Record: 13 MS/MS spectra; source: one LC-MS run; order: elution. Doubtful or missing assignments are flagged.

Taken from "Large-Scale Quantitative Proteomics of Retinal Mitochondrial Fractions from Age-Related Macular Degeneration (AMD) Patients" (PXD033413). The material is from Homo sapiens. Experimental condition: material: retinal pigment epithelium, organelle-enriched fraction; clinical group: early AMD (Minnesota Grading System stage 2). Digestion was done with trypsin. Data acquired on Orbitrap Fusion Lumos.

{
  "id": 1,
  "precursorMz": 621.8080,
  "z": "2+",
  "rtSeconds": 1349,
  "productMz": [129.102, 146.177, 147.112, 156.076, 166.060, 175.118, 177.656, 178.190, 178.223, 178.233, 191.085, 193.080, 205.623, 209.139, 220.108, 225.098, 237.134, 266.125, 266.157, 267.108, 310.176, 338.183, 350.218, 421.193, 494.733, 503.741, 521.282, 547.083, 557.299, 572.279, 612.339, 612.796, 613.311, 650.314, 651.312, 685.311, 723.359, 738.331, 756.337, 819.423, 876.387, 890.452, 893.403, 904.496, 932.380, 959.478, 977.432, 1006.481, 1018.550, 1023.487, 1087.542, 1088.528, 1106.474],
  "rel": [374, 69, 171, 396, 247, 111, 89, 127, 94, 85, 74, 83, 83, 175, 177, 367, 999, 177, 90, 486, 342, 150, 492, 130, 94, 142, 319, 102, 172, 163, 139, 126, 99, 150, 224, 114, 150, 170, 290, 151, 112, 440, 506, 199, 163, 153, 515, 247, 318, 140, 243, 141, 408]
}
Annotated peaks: y(1) +H = 156.076 | y(3) +HQ = 421.193 | y(5) +TY = 685.311 | y(6) +A = 756.337 | y(7) +H = 893.403 | y(8) +I = 1006.481 | y(8)(2+) = 503.741 | y(9)(2+) +H = 572.279 | b(2) +VH = 237.134 | b(3) +I = 350.218 | b(8) = 959.478 | b(9) +Q = 1087.542 | y(2)-H2O = 266.125 | y(2)-NH3 = 267.108 | y(6)-H2O = 738.331 | y(7)-NH3 = 876.387 | y(8)-H2O(2+) = 494.733 | a(2) = 209.139 | precursor-H2O(2+) = 612.796
Hits: {"VHIHATYHQH": "very strong, 99%"}

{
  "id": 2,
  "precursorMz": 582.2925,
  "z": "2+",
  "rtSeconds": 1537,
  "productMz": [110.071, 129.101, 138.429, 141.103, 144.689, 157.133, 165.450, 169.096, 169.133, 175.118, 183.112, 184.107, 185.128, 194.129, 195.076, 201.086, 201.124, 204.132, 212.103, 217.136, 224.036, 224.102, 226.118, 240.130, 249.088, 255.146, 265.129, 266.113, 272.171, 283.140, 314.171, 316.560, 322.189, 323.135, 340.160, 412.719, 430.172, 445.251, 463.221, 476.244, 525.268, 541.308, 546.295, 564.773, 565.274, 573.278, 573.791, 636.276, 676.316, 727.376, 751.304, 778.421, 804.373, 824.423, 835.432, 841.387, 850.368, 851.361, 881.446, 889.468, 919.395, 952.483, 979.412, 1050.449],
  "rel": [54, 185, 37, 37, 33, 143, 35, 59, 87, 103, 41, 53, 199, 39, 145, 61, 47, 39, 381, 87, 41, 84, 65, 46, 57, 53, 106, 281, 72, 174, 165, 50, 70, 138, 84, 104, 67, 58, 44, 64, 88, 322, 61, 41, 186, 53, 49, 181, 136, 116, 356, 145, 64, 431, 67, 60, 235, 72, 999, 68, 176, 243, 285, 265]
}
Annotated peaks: y(1) +R = 175.118 | y(2) +P = 272.171 | y(5) +PAT = 541.308 | y(7) +S(+27.99)A = 727.376 | y(8) +P = 824.423 | y(8)(2+) = 412.719 | y(9) +G = 881.446 | y(10) +A = 952.483 | y(11)(2+) +P = 525.268 | b(2) +NP = 212.103 | b(3) +A = 283.140 | b(4) +G = 340.160 | b(2)-NH3 = 195.076 | b(3)-H2O = 265.129 | b(3)-NH3 = 266.113 | b(4)-NH3 = 323.135 | a(2) = 184.107 | a(3) = 255.146 | internal PA-CO = 141.103 | internal PA = 169.096 | internal PAG = 226.118
Hits: {"NPAGPS(+27.99)APATPR": "strong, 90%"}

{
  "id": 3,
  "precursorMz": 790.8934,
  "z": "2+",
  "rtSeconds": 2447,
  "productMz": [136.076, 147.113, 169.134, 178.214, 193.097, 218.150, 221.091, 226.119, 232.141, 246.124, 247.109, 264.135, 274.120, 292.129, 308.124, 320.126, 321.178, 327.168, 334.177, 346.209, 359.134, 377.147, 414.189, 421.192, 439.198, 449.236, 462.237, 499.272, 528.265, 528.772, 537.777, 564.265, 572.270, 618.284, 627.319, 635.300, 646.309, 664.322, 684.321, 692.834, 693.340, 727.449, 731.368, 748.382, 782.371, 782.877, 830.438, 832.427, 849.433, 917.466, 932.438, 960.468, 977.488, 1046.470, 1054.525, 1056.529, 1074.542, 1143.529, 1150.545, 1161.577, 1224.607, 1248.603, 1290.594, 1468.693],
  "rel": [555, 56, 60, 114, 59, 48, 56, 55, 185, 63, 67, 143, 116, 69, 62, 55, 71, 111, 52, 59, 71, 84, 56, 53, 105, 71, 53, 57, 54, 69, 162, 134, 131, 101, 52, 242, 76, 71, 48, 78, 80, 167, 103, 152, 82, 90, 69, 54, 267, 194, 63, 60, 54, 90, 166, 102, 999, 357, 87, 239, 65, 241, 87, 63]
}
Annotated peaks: y(2) +GR = 232.141 | y(6) = 618.284 | y(7) +I = 731.368 | y(8) +V = 830.438 | y(9) +S = 917.466 | y(10) +H = 1054.525 | y(13)(2+) +C(+57.02)GL = 692.834 | b(6) = 664.322 | y(13)-NH3(2+) = 684.321 | b(6)-H2O = 646.309 | a(2) = 169.134 | y(13)(2+)+i = 693.340
Hits: {"PVC(+57.02)GLHSVISPSDGR": "very strong, 99%"}

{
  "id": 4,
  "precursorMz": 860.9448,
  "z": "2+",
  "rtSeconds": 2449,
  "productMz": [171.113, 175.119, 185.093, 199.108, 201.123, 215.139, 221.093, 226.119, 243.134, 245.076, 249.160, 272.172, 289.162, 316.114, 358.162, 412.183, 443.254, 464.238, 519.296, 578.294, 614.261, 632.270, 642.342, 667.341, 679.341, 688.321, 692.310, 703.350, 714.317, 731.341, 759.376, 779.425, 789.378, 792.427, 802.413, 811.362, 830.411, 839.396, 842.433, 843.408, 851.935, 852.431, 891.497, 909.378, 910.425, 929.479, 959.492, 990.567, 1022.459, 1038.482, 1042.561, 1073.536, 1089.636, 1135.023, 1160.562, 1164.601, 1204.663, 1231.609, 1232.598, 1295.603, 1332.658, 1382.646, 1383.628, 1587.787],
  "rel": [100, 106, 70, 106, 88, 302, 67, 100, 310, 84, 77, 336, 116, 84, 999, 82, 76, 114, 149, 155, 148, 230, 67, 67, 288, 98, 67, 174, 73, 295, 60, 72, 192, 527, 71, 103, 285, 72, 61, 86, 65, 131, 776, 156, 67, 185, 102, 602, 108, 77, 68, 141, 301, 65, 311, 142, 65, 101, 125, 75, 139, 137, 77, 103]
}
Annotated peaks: y(1) +R = 175.119 | y(5) = 578.294 | y(6) +T = 679.341 | y(7) +L = 792.427 | y(8) +V = 891.497 | y(9) +V = 990.567 | y(10) +V = 1089.636 | y(11) +D = 1204.663 | y(15)(2+) = 779.425 | b(2) +YG = 221.093 | b(6) = 632.270 | b(7) +V = 731.341 | b(8) +V = 830.411 | b(9) +V = 929.479 | b(10) +L = 1042.561 | b(6)-H2O = 614.261 | b(7)-NH3 = 714.317 | a(7) = 703.350 | a(8) = 802.413 | internal LT = 215.139 | internal D(-18.01)K = 226.119 | internal AD(-18.01)KD = 412.183
Hits: {"YGAD(-18.01)KDVVVLTSSQTR": "strong, 85%"}

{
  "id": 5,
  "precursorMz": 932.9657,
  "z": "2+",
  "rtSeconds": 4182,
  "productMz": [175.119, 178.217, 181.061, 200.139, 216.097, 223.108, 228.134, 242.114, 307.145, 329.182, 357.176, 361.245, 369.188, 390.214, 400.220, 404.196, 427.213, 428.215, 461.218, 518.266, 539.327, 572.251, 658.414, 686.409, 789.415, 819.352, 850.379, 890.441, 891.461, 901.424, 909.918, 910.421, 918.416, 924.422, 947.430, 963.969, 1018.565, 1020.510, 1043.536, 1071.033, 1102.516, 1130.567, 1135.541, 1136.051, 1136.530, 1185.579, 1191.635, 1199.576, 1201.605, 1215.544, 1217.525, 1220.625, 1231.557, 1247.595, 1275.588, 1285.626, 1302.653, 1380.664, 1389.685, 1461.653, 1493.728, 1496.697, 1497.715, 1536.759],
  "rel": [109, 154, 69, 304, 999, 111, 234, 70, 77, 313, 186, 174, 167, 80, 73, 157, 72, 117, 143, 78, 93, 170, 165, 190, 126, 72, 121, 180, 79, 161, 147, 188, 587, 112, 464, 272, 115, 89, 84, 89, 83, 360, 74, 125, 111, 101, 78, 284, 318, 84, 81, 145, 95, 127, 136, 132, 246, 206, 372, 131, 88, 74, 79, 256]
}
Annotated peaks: y(3) +TIK = 361.245 | y(6) +PT(+27.99)V = 686.409 | y(9) +DNQ = 1043.536 | y(10) +S = 1130.567 | y(11) +A = 1201.605 | y(12) +T = 1302.653 | y(13) +S = 1389.685 | y(14) +F = 1536.759 | b(2) +SQ = 216.097 | b(3) +I = 329.182 | y(12)-NH3 = 1285.626
Hits: {"SQIFSTASDNQPT(+27.99)VTIK": "moderate, 75%", "SQIFSTAS(+27.99)DNQPTVTIK": "very weak, 5%"}
These differ only in where the modification sits.

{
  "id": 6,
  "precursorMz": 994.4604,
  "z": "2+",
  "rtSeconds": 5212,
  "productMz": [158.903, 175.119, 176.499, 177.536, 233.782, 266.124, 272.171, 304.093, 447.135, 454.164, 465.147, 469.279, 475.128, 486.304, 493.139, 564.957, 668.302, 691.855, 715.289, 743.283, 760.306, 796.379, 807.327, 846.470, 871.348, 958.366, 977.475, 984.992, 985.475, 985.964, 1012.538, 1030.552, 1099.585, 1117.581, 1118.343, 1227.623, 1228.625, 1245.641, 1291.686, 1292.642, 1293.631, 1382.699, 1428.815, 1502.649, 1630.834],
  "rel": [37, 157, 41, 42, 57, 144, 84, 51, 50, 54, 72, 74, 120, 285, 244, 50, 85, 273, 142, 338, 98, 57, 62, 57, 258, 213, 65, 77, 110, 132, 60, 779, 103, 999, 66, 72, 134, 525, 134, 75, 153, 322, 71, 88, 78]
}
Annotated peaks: y(1) +R = 175.119 | y(4) +PTL = 486.304 | y(8) = 846.470 | y(10) +PS = 1030.552 | y(11) +S = 1117.581 | y(12) +Q = 1245.641 | y(13) +H = 1382.699 | y(13)(2+) = 691.855 | b(4) = 493.139 | b(6) +LH = 743.283 | b(7) +Q = 871.348 | b(8) +S = 958.366 | y(4)-NH3 = 469.279 | y(10)-H2O = 1012.538 | y(11)-H2O = 1099.585 | y(12)-H2O = 1227.623 | y(12)-NH3 = 1228.625 | b(4)-H2O = 475.128 | a(4) = 465.147 | a(6) = 715.289 | internal HQ = 266.124
Hits: {"C(+39.99)DSFLHQSPSSSSVPTLR": "very weak, 35%"}

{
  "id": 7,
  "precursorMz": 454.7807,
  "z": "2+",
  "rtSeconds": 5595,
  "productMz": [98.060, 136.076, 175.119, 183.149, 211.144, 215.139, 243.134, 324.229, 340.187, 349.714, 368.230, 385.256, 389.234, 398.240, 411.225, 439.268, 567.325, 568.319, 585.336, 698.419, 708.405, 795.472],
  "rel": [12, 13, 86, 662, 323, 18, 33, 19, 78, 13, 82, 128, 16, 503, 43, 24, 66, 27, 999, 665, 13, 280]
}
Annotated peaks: y(1) +R = 175.119 | y(3) +PI = 385.256 | y(5) +EA = 585.336 | y(6) +I = 698.419 | y(6)(2+) = 349.714 | y(7) +P = 795.472 | y(7)(2+) = 398.240 | b(2) +LP = 211.144 | b(3) +I = 324.229 | y(3)-NH3 = 368.230 | y(4)-NH3 = 439.268 | y(5)-H2O = 567.325 | y(7)-H2O(2+) = 389.234 | a(2) = 183.149 | internal IE-CO = 215.139 | internal IE = 243.134 | internal PIE = 340.187 | internal PIEA = 411.225
Hits: {"LPIEAPIR": "very strong, 99%"}

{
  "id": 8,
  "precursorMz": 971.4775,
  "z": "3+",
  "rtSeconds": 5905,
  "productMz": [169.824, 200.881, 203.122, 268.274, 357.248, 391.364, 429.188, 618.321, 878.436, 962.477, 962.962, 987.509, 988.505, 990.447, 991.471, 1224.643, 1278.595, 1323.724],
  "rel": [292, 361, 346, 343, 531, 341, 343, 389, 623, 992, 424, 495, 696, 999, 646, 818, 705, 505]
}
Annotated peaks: y(3) +PLK = 357.248 | y(10) = 1224.643 | b(5) = 618.321 | b(9) = 990.447 | b(22)(2+) = 1278.595
Hits: {"KLNFN(+0.98)GEGEPEELMVDNWRPAQPLK": "weak, 55%"}

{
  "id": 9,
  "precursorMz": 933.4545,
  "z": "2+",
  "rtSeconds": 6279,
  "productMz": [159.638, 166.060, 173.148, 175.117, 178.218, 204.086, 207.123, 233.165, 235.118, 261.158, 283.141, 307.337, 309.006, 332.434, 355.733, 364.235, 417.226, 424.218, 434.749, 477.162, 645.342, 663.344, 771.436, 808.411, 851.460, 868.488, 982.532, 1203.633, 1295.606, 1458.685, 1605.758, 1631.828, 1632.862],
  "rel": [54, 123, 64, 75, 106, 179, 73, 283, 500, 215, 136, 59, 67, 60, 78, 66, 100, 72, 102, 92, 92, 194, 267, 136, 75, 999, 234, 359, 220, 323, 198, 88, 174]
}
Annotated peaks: y(1) +R = 175.117 | y(7) = 771.436 | y(8) +P = 868.488 | y(8)(2+) = 434.749 | y(9) +N = 982.532 | y(12) +D(-18.01)SE = 1295.606 | y(13) +Y = 1458.685 | y(14) +F = 1605.758 | b(2) +IF = 261.158 | y(8)-NH3 = 851.460 | a(2) = 233.165 | internal YD(-18.01)SE = 477.162
Hits: {"IFFYD(-18.01)SENPPASEVLR": "very weak, 30%", "IFFYDS(-18.01)ENPPASEVLR": "very weak, 5%"}
These differ only in where the modification sits.

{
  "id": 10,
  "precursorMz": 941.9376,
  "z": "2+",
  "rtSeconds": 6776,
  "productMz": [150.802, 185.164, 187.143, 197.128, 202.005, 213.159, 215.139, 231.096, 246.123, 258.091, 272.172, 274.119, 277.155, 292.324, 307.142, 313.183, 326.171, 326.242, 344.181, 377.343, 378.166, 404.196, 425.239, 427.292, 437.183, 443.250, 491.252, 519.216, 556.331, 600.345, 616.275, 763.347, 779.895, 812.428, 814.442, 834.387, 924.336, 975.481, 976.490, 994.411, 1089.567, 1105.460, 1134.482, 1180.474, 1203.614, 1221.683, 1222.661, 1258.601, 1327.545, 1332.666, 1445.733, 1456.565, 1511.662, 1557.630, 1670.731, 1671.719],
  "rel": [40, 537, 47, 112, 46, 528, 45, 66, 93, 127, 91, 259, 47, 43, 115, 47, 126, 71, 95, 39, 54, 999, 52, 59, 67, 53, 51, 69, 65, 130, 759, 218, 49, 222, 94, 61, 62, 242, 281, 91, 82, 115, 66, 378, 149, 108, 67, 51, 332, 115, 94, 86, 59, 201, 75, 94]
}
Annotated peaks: y(2) +C(+57.02)K = 307.142 | y(3) +P = 404.196 | y(4) +D = 519.216 | y(5) +P = 616.275 | y(6) +F = 763.347 | y(7) +A = 834.387 | y(8) +C(+57.02) = 994.411 | y(10) +GT(+27.99) = 1180.474 | y(11) +F = 1327.545 | y(12) +E = 1456.565 | y(13) +T = 1557.630 | y(14) +I = 1670.731 | b(2) +IV = 213.159 | b(3) +I = 326.242 | b(4) +T = 427.292 | b(5) +E = 556.331 | a(2) = 185.164 | internal IT-CO = 187.143 | internal IT-H2O = 197.128 | internal IT = 215.139 | internal TE = 231.096 | internal PC(+57.02) = 258.091 | internal ITE-H2O = 326.171 | internal ITE = 344.181 | internal TEF = 378.166 | internal VITE = 443.250 | internal ITEF = 491.252
Hits: {"IVITEFGT(+27.99)C(+57.02)AFPDPC(+57.02)K": "strong, 90%"}

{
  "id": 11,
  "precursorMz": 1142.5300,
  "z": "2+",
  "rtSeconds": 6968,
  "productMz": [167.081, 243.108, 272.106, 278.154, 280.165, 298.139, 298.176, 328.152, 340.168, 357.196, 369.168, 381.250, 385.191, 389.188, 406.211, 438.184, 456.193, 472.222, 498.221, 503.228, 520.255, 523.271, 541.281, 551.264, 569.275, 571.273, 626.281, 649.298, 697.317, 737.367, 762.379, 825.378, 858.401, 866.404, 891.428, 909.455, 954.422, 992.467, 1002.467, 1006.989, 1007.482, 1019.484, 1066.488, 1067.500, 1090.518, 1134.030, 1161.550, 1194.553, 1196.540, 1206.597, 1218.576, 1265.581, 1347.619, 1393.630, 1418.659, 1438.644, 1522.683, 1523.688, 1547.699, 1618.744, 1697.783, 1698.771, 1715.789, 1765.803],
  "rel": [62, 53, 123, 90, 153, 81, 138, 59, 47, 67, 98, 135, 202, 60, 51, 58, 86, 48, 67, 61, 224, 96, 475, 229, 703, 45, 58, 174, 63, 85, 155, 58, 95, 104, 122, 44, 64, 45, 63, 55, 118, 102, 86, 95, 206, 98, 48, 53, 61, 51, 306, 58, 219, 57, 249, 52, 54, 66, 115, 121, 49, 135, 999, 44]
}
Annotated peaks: y(2) +MK = 278.154 | y(3) +Q = 406.211 | y(4) +N = 520.255 | y(5) +E = 649.298 | y(6) +L = 762.379 | y(7) +E = 891.428 | y(8) +Q = 1019.484 | y(9) +A = 1090.518 | y(10) +A = 1161.550 | y(11) +G = 1218.576 | y(12) +E = 1347.619 | y(13) +A = 1418.659 | y(14) +E = 1547.699 | y(15) +A = 1618.744 | y(16) +P = 1715.789 | y(16)(2+) = 858.401 | y(19)(2+) +PSL = 1006.989 | b(2) +C(+39.99)K = 272.106 | b(4) +PS = 456.193 | b(5) +L = 569.275 | b(7) +PA = 737.367 | b(8) +E = 866.404 | b(10) +AE = 1066.488 | b(12) +GA = 1194.553 | b(13) +A = 1265.581 | b(14) +Q = 1393.630 | b(14)(2+) = 697.317 | b(15) +E = 1522.683 | y(3)-NH3 = 389.188 | y(4)-NH3 = 503.228 | y(8)-NH3 = 1002.467 | y(16)-H2O = 1697.783 | y(16)-NH3 = 1698.771 | b(4)-H2O = 438.184 | b(5)-H2O = 551.264 | a(5) = 541.281 | precursor-NH3(2+) = 1134.030 | internal NQ = 243.108 | internal PSL-H2O = 280.165 | internal PAE = 298.139 | internal PSL = 298.176 | internal PAEAE = 498.221 | y(19)(2+)+i = 1007.482 | b(10)+i = 1067.500 | b(15)+i = 1523.688
Hits: {"C(+39.99)KPSLPAEAEGAAQELENQMK": "moderate, 75%"}

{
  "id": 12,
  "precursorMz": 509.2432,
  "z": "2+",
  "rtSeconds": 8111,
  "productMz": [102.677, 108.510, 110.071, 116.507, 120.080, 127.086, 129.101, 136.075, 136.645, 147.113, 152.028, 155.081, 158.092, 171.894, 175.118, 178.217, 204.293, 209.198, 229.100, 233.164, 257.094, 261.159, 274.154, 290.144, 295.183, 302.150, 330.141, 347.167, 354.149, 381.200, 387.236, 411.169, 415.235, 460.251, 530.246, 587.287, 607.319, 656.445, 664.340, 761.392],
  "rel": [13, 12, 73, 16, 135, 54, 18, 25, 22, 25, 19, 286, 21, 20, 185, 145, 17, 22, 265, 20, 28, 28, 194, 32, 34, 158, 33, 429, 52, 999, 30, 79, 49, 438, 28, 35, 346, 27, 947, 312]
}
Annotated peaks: y(1) +R = 175.118 | y(2) +D = 290.144 | y(3) +G = 347.167 | y(4) +L = 460.251 | y(5) +F = 607.319 | y(6) +G = 664.340 | y(7) +P = 761.392 | y(7)(2+) = 381.200 | b(2) +C(+39.99)L = 257.094 | b(3) +P = 354.149 | b(4) +G = 411.169 | y(1)-NH3 = 158.092 | y(3)-NH3 = 330.141 | a(2) = 229.100 | internal PG-CO = 127.086 | internal PG = 155.081 | internal FL-CO = 233.164 | internal FL = 261.159 | internal PGF = 302.150 | internal LPGF = 415.235 | immonium F = 120.080
Hits: {"C(+39.99)LPGFLGDR": "moderate, 75%"}

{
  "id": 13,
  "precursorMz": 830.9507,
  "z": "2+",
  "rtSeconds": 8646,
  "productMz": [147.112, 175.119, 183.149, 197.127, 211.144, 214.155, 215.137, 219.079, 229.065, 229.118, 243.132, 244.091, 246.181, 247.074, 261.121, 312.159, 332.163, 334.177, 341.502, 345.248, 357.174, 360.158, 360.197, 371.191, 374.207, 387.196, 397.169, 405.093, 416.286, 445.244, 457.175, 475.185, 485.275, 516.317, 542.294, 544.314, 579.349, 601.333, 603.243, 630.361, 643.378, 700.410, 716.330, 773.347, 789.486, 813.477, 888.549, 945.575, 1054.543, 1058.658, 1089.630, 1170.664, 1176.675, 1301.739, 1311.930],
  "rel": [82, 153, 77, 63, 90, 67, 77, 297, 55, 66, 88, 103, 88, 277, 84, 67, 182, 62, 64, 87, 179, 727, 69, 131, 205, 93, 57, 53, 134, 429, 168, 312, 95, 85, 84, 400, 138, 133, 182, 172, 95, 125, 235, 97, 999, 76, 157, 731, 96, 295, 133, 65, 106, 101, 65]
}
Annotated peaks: y(1) +K = 147.112 | y(2) +V = 246.181 | y(3) +V = 345.248 | y(4) +A = 416.286 | y(5) +Y = 579.349 | y(7) +PL = 789.486 | y(8) +V = 888.549 | y(9) +G = 945.575 | y(10) +L = 1058.658 | y(12) +DQ = 1301.739 | b(2) +(+27.99)-SM = 247.074 | b(3) +L = 360.158 | b(4) +D = 475.185 | b(5) +Q = 603.243 | b(6) +L = 716.330 | b(7) +G = 773.347 | b(2)-H2O = 229.065 | b(4)-H2O = 457.175 | a(2) = 219.079 | a(3) = 332.163 | internal PL-CO = 183.149 | internal VP = 197.127 | internal PL = 211.144 | internal LD = 229.118 | internal DQ = 244.091 | internal YAV = 334.177 | internal LDQ = 357.174 | internal PLY = 374.207 | internal PLYA = 445.244 | internal PLYAV = 544.314 | internal PLYAVV = 643.378
Hits: {"(+27.99)-SMLDQLGVPLYAVVK": "moderate, 75%", "S(+27.99)MLDQLGVPLYAVVK": "very weak, 15%"}
These differ only in where the modification sits.